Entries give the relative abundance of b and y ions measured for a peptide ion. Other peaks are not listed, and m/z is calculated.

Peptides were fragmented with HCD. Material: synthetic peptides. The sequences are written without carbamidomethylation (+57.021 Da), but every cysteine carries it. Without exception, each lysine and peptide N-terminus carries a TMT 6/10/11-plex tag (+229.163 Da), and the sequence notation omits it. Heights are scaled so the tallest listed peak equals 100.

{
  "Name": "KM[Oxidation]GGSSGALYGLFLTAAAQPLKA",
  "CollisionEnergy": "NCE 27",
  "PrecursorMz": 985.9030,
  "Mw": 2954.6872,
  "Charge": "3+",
  "MZ": [1359.820, 1263.713, 1212.751, 1150.629, 1150.130, 1099.667, 1086.100, 1054.601, 1050.582, 1015.063, 998.620, 979.545, 929.021, 927.582, 872.479, 856.545, 798.945, 785.508, 742.403, 713.892, 657.450, 632.360, 575.818, 550.337, 447.313],
  "I": [9, 2, 14, 39, 34, 30, 30, 2, 45, 25, 27, 43, 68, 41, 68, 45, 55, 34, 20, 16, 100, 14, 5, 2, 7],
  "ann": ["y11", "b9", "y10", "b8", "b19(2+)", "y9", "b18(2+)", "y19(2+)", "b17(2+)", "b16(2+)", "y8", "b15(2+)", "b14(2+)", "y7", "b13(2+)", "y6", "b12(2+)", "y5", "b11(2+)", "b10(2+)", "y4", "b9(2+)", "b8(2+)", "y9(2+)", "y2"]
}

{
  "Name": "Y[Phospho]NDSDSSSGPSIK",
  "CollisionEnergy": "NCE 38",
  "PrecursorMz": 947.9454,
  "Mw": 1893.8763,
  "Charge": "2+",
  "MZ": [1422.691, 1308.648, 1222.446, 1193.621, 1106.589, 1078.393, 991.562, 991.361, 904.530, 904.329, 817.498, 789.302, 730.466, 702.270, 673.445, 587.243, 576.392, 489.360, 473.200, 376.276],
  "I": [5, 3, 5, 14, 4, 3, 32, 4, 10, 51, 14, 8, 32, 57, 34, 13, 4, 20, 22, 100],
  "ann": ["y12", "y11", "b9", "y10", "y9", "b7", "y8", "b6", "y7", "b5", "y6", "b4", "y5", "b3", "y4", "b2", "y3", "y2", "b1", "y1"]
}

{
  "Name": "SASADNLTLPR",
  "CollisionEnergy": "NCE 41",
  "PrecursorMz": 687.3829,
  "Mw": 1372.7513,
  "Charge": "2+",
  "MZ": [1102.594, 1057.564, 989.510, 986.527, 899.495, 888.462, 828.457, 775.378, 713.430, 661.335, 599.388, 546.308, 486.303, 475.271, 388.239, 385.256, 317.202, 272.172, 175.119],
  "I": [2, 11, 13, 10, 6, 27, 5, 100, 74, 89, 7, 27, 9, 31, 19, 13, 30, 52, 32],
  "ann": ["b9", "y10", "b8", "y9", "y8", "b7", "y7", "b6", "y6", "b5", "y5", "b4", "y4", "b3", "b2", "y3", "b1", "y2", "y1"]
}

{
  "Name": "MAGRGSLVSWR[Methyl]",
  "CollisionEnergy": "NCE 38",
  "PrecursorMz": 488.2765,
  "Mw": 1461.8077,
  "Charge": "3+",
  "MZ": [1088.608, 902.508, 818.452, 761.430, 674.398, 637.847, 561.314, 551.809, 544.808, 516.291, 501.292, 489.269, 462.246, 451.758, 432.248, 395.216, 381.219, 375.214, 361.211, 351.700, 337.703, 323.189, 281.161, 189.135],
  "I": [7, 3, 45, 16, 26, 16, 86, 32, 61, 5, 31, 92, 88, 25, 68, 10, 11, 14, 73, 13, 6, 38, 2, 100],
  "ann": ["b9", "b7", "y7", "y6", "y5", "b10(2+)", "y4", "y10(2+)", "b9(2+)", "y9(2+)", "b8(2+)", "b3", "y3", "b7(2+)", "b2", "b6(2+)", "y6(2+)", "y2", "b1", "b5(2+)", "y5(2+)", "b4(2+)", "y4(2+)", "y1"]
}

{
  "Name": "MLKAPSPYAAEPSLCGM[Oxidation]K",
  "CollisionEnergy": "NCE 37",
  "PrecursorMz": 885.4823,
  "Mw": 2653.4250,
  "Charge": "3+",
  "MZ": [1617.907, 1488.865, 1417.828, 1346.791, 1308.649, 1237.612, 1166.575, 1086.675, 1037.532, 999.643, 940.479, 902.590, 901.500, 857.984, 853.447, 831.553, 809.457, 744.936, 740.363, 709.418, 673.899, 592.367, 580.333, 543.841, 523.311, 519.270, 500.325, 474.295, 451.799, 427.227, 416.280, 376.276, 370.685, 361.211],
  "I": [5, 3, 3, 2, 3, 2, 3, 14, 25, 2, 6, 31, 6, 5, 8, 31, 68, 67, 17, 100, 86, 6, 20, 75, 4, 17, 6, 13, 50, 2, 23, 34, 6, 24],
  "ann": ["b11", "b10", "b9", "b8", "y10", "y9", "y8", "b6", "y7", "b5", "y6", "b4", "b13(2+)", "b12(2+)", "y5", "b3", "b11(2+)", "b10(2+)", "y4", "b9(2+)", "b8(2+)", "b7(2+)", "y3", "b6(2+)", "y2", "y7(2+)", "b5(2+)", "b2", "b4(2+)", "y5(2+)", "b3(2+)", "y1", "y4(2+)", "b1"]
}

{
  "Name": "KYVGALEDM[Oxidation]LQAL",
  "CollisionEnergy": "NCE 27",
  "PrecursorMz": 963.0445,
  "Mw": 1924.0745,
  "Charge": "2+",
  "MZ": [1594.891, 1481.807, 1334.772, 1219.745, 1090.703, 1076.529, 977.618, 906.581, 897.497, 861.979, 849.560, 797.949, 750.491, 741.407, 706.344, 667.890, 610.376, 591.317, 587.428, 545.855, 444.282, 331.198, 203.139, 132.102],
  "I": [3, 3, 6, 6, 7, 1, 7, 3, 53, 100, 11, 57, 6, 68, 1, 76, 14, 2, 10, 7, 3, 12, 1, 5],
  "ann": ["b10", "b9", "b8", "b7", "b6", "y10", "b5", "b4", "b12(2+)", "b11(2+)", "b3", "b10(2+)", "b2", "b9(2+)", "y6", "b8(2+)", "b7(2+)", "y5", "b1", "b6(2+)", "y4", "y3", "y2", "y1"]
}